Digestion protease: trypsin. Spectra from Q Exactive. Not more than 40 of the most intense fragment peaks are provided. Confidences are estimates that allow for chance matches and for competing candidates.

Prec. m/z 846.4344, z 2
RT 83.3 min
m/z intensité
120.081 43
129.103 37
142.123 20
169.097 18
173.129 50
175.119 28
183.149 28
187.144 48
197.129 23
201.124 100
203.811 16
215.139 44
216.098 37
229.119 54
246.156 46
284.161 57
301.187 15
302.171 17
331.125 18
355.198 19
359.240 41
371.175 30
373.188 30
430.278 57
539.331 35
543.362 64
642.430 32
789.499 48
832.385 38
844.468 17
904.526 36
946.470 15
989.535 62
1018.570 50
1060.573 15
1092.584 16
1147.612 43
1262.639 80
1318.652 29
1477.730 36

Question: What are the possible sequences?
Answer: ITSQDENDFVLALAR
Assignment confidence: almost certain
Alternative assignments: none in contention

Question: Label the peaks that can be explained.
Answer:
1262.639  y11+
543.362  y5+
284.161  b3-H2O+
430.278  y4+
1018.570  y9+
187.144  a2+
789.499  y7+
246.156  y2+
215.139  b2+
120.081  immonium F
1147.612  y10+
359.240  y3+
216.098  internal-SQ
1477.730  y13+
904.526  y8+
642.430  y6+
175.119  y1+
197.129  b2-H2O+
331.125  internal-SQD
302.171  b3+